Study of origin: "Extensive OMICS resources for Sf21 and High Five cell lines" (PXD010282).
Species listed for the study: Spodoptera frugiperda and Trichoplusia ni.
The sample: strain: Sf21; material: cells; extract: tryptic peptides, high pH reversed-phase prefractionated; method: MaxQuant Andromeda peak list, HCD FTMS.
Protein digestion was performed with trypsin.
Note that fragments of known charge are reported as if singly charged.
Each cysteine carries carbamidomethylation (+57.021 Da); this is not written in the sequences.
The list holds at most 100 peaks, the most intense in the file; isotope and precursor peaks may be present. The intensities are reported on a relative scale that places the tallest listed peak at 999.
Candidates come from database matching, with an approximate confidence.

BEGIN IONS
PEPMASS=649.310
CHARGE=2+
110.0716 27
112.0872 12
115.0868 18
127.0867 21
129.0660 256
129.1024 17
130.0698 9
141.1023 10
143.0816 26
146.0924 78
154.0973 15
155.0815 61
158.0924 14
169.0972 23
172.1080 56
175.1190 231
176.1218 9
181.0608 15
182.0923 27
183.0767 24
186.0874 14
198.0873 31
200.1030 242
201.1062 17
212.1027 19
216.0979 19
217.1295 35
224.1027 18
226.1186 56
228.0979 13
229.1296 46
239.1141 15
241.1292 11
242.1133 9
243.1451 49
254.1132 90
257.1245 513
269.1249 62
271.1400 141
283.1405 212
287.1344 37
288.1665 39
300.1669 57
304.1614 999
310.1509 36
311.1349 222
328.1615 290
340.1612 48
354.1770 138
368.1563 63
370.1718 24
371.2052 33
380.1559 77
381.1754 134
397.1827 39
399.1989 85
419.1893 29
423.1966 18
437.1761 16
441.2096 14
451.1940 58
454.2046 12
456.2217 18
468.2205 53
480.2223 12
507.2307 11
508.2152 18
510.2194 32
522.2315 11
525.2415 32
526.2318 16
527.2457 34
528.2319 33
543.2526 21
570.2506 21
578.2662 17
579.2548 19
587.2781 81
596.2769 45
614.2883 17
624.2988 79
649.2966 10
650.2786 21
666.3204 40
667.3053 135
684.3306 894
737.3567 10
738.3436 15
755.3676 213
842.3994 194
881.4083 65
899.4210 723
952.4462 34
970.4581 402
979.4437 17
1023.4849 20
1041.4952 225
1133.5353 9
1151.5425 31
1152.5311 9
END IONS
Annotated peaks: y1 175.1190; y2 304.1614; y3 419.1893; y5 587.2781; y6 684.3306; y7 755.3676; y8 842.3994; y9 899.4210; y10 970.4581; y11 1041.4952; b2 129.0660; b3 257.1245; b4 328.1615; b5 399.1989; b6 456.2217; b7 543.2526; b8 614.2883; y1-NH3 158.0924; y2-NH3 287.1344; y5-NH3 570.2506; y6-H2O 666.3204; y6-NH3 667.3053; y7-H2O 737.3567; y7-NH3 738.3436; y9-H2O 881.4083; y9-H2O++ 441.2096; y10-H2O 952.4462; y11-H2O 1023.4849; y12-H2O 1151.5425; y12-NH3 1152.5311; b3-H2O 239.1141; b4-H2O 310.1509; b4-NH3 311.1349; b7-H2O 525.2415; b8-H2O 596.2769; a3 229.1296; a4 300.1669; a5 371.2052; internal-AA-CO 115.0868; internal-AP-CO 141.1023; internal-AA 143.0816; internal-AP 169.0972; internal-AQ-CO 172.1080; internal-AGS-H2O 198.0873; internal-AQ 200.1030; internal-AGS 216.0979; internal-AQA 271.1400; internal-PPAD 381.1754; internal-PPADE 510.2194; imm. R-NH3 112.0872; b2 M+1 130.0698; y1 M+1 176.1218; internal-AQ M+1 201.1062
Match: GAQAAGSAPPADER
Confidence in the match: secure
Mods: none
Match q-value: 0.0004
Protein match: LOW QUALITY PROTEIN: hamartin (LOC118270904, A0A9R0DRW6)
Taxon: Spodoptera frugiperda
Order not shown by the fragments: G1-A2, P10-A11